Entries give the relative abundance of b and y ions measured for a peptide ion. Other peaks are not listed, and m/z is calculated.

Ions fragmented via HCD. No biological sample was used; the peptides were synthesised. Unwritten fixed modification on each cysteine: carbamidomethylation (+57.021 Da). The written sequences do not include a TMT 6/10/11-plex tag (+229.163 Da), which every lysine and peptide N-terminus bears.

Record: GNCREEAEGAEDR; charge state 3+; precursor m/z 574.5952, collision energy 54
1) 175.119;100.0 [y1]
2) 274.127;2.0 [y5++]
3) 287.192;23.0 [b1]
4) 290.146;29.0 [y2]
5) 359.187;3.0 [b4++]
6) 401.235;33.0 [b2]
7) 419.188;4.0 [y3]
8) 423.708;2.0 [b5++]
9) 488.229;14.0 [b6++]
10) 490.226;3.0 [y4]
11) 523.748;3.0 [b7++]
12) 547.247;22.0 [y5]
13) 561.265;17.0 [b3]
14) 588.269;4.0 [b8++]
15) 616.780;3.0 [b9++]
16) 661.276;4.0 [y11++]
17) 676.290;5.0 [y6]
18) 718.297;1.0 [y12++]
19) 747.327;7.0 [y7]
20) 876.369;4.0 [y8]
21) 975.452;2.0 [b6]
22) 1005.412;4.0 [y9]

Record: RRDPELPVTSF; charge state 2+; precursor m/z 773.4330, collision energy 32
1) 166.086;11.0 [y1]
2) 253.118;10.0 [y2]
3) 354.166;10.0 [y3]
4) 386.271;30.0 [b1]
5) 442.251;30.0 [b5++]
6) 498.793;25.0 [b6++]
7) 542.372;21.0 [b2]
8) 547.319;10.0 [b7++]
9) 550.287;68.0 [y5]
10) 596.854;17.0 [b8++]
11) 647.377;15.0 [b9++]
12) 657.399;100.0 [b3]
13) 663.371;24.0 [y6]
14) 690.893;14.0 [b10++]
15) 883.495;21.0 [b5]
16) 889.467;82.0 [y8]
17) 996.579;10.0 [b6]

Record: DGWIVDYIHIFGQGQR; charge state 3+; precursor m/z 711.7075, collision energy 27
1) 471.749;63.6 [y8++]
2) 545.279;27.3 [y5]
3) 609.823;27.3 [y10++]
4) 664.845;100.0 [b9++]
5) 692.347;90.9 [y6]
6) 701.382;18.2 [b4]
7) 721.388;54.5 [b10++]
8) 794.922;9.1 [b11++]
9) 805.432;45.5 [y7]
10) 915.477;36.4 [b6]
11) 942.490;36.4 [y8]
12) 1078.541;18.2 [b7]
13) 1191.625;27.3 [b8]

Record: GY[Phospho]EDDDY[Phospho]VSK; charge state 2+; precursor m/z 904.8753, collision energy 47
1) 287.192;100.0 [b1]
2) 376.276;75.0 [y1]
3) 463.308;86.0 [y2]
4) 530.221;37.0 [b2]
5) 562.376;22.0 [y3]
6) 659.264;22.0 [b3]
7) 774.291;45.0 [b4]
8) 805.406;8.0 [y4]
9) 889.318;39.0 [b5]
10) 920.433;6.0 [y5]
11) 1004.345;58.0 [b6]

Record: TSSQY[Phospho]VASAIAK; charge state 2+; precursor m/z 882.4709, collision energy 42
1) 331.218;64.0 [b1]
2) 376.276;97.0 [y1]
3) 418.250;45.0 [b2]
4) 447.313;100.0 [y2]
5) 505.282;34.0 [b3]
6) 560.397;35.0 [y3]
7) 631.434;23.0 [y4]
8) 633.341;67.0 [b4]
9) 718.466;28.0 [y5]
10) 789.503;28.0 [y6]
11) 876.370;32.0 [b5]
12) 888.572;11.0 [y7]
13) 975.439;14.0 [b6]
14) 1046.476;11.0 [b7]
15) 1131.601;2.0 [y8]
16) 1133.508;6.0 [b8]
17) 1204.545;5.0 [b9]
18) 1317.629;3.0 [b10]
19) 1346.692;1.0 [y10]

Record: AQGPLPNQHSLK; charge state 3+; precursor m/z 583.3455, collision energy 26
1) 301.207;0.2 [b1]
2) 357.229;2.1 [y4++]
3) 376.276;1.3 [y1]
4) 421.258;0.4 [y5++]
5) 429.266;0.4 [b2]
6) 478.280;0.1 [y6++]
7) 486.287;0.7 [b3]
8) 489.360;1.9 [y2]
9) 526.806;5.2 [y7++]
10) 576.392;4.9 [y3]
11) 583.340;100.0 [b4]
12) 586.822;2.5 [b9++]
13) 630.338;2.0 [b10++]
14) 631.875;0.2 [y9++]
15) 660.385;0.2 [y10++]
16) 686.880;0.4 [b11++]
17) 696.424;6.1 [b5]
18) 713.451;2.4 [y4]
19) 724.415;0.1 [y11++]
20) 841.509;0.2 [y5]
21) 907.520;1.0 [b7]
22) 955.552;0.3 [y6]
23) 1035.578;1.7 [b8]
24) 1052.605;0.2 [y7]

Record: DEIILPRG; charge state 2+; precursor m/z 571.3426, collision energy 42
1) 232.140;3.0 [y2]
2) 329.193;33.0 [y3]
3) 345.197;42.0 [b1]
4) 442.277;14.0 [y4]
5) 474.240;69.0 [b2]
6) 533.827;6.0 [b7++]
7) 555.361;12.0 [y5]
8) 587.324;100.0 [b3]
9) 668.445;19.0 [y6]
10) 700.408;64.0 [b4]
11) 797.488;35.0 [y7]
12) 813.492;16.0 [b5]
13) 910.545;1.0 [b6]

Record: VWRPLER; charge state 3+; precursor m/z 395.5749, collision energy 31
1) 175.119;32.0 [y1]
2) 257.653;15.0 [y4++]
3) 304.162;7.0 [y2]
4) 329.239;23.0 [b1]
5) 335.703;3.0 [y5++]
6) 336.213;35.0 [b3++]
7) 384.740;2.0 [b4++]
8) 417.246;10.0 [y3]
9) 428.743;9.0 [y6++]
10) 441.282;9.0 [b5++]
11) 505.803;19.0 [b6++]
12) 514.298;100.0 [y4]
13) 856.479;2.0 [y6]

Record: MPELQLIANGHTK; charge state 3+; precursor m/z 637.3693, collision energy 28
1) 307.695;48.5 [y3++]
2) 336.206;30.9 [y4++]
3) 361.211;44.1 [b1]
4) 376.276;48.5 [y1]
5) 393.227;44.1 [y5++]
6) 428.746;51.5 [y6++]
7) 477.323;100.0 [y2]
8) 485.288;27.9 [y7++]
9) 541.830;8.8 [y8++]
10) 587.306;41.2 [b3]
11) 605.859;2.9 [y9++]
12) 614.382;42.7 [y3]
13) 662.401;13.2 [y10++]
14) 671.404;61.8 [y4]
15) 700.390;29.4 [b4]
16) 717.392;35.3 [b11++]
17) 767.916;22.1 [b12++]
18) 775.449;50.0 [y12++]
19) 785.447;67.6 [y5]
20) 828.449;94.1 [b5]
21) 856.484;85.3 [y6]
22) 941.533;79.4 [b6]
23) 969.568;19.1 [y7]
24) 1054.617;29.4 [b7]
25) 1082.652;5.9 [y8]
26) 1125.654;20.6 [b8]
27) 1239.697;8.8 [b9]
28) 1296.718;19.1 [b10]

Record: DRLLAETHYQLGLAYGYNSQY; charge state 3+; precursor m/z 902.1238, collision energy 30
1) 182.081;8.0 [y1]
2) 310.140;10.0 [y2]
3) 345.197;13.0 [b1]
4) 397.172;6.0 [y3]
5) 514.801;4.0 [b7++]
6) 583.330;40.0 [b8++]
7) 664.862;29.0 [b9++]
8) 728.891;79.0 [b10++]
9) 785.433;44.0 [b11++]
10) 813.944;89.0 [b12++]
11) 870.486;88.0 [b13++]
12) 906.004;100.0 [b14++]
13) 927.546;8.0 [b6]
14) 987.536;30.0 [b15++]
15) 1016.047;39.0 [b16++]
16) 1028.594;5.0 [b7]
17) 1097.578;22.0 [b17++]
18) 1154.600;24.0 [b18++]
19) 1165.653;5.0 [b8]
20) 1198.116;6.0 [b19++]
21) 1328.716;6.0 [b9]
22) 1456.775;4.0 [b10]

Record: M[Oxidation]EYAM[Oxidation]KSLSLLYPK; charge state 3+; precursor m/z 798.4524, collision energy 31
1) 376.276;12.7 [y1]
2) 377.206;5.5 [b1]
3) 473.328;100.0 [y2]
4) 506.248;5.5 [b2]
5) 622.825;1.8 [b6++]
6) 636.392;40.0 [y3]
7) 666.341;5.5 [b7++]
8) 669.312;1.8 [b3]
9) 722.883;10.9 [b8++]
10) 740.349;1.8 [b4]
11) 749.476;23.6 [y4]
12) 753.987;5.5 [y9++]
13) 766.399;32.7 [b9++]
14) 822.941;16.4 [b10++]
15) 827.504;1.8 [y10++]
16) 862.560;9.1 [y5]
17) 863.023;3.6 [y11++]
18) 879.483;25.5 [b11++]
19) 944.555;5.5 [y12++]
20) 949.592;18.2 [y6]
21) 961.014;21.8 [b12++]
22) 1009.076;9.1 [y13++]
23) 1062.676;5.5 [y7]
24) 1149.708;3.6 [y8]

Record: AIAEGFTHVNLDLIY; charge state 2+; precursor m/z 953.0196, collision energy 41
1) 182.081;1.0 [y1]
2) 295.165;2.0 [y2]
3) 301.207;36.0 [b1]
4) 414.291;32.0 [b2]
5) 485.328;28.0 [b3]
6) 528.787;65.0 [b8++]
7) 578.322;18.0 [b9++]
8) 614.371;39.0 [b4]
9) 635.343;29.0 [b10++]
10) 671.393;62.0 [b5]
11) 691.885;5.0 [b11++]
12) 749.399;17.0 [b12++]
13) 818.461;66.0 [b6]
14) 919.509;100.0 [b7]
15) 1056.568;4.0 [b8]

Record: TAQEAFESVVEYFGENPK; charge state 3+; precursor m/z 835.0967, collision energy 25
1) 376.276;14.0 [y1]
2) 460.756;6.0 [y6++]
3) 473.328;100.0 [y2]
4) 542.287;6.0 [y7++]
5) 587.371;31.0 [y3]
6) 656.343;3.0 [y9++]
7) 659.356;5.0 [b4]
8) 716.414;18.0 [y4]
9) 730.393;21.0 [b5]
10) 773.435;66.0 [y5]
11) 877.462;13.0 [b6]
12) 920.504;33.0 [y6]
13) 1006.504;15.0 [b7]
14) 1083.567;20.0 [y7]
15) 1093.536;13.0 [b8]
16) 1192.605;24.0 [b9]
17) 1212.610;17.0 [y8]
18) 1291.673;16.0 [b10]
19) 1311.678;10.0 [y9]
20) 1420.716;19.0 [b11]
21) 1583.779;6.0 [b12]

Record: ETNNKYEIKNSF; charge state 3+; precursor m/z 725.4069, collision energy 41
1) 166.086;3.0 [y1]
2) 253.118;5.0 [y2]
3) 359.213;84.0 [b1]
4) 460.260;23.0 [b2]
5) 523.306;31.0 [b5++]
6) 574.303;27.0 [b3]
7) 604.837;28.0 [b6++]
8) 669.359;100.0 [b7++]
9) 688.346;30.0 [b4]
10) 724.419;53.0 [y4]
11) 725.901;32.0 [b8++]
12) 743.937;4.0 [y8++]
13) 837.503;33.0 [y5]
14) 908.504;10.0 [y11++]
15) 966.546;18.0 [y6]
16) 1045.604;7.0 [b5]
17) 1129.609;16.0 [y7]
18) 1337.710;7.0 [b7]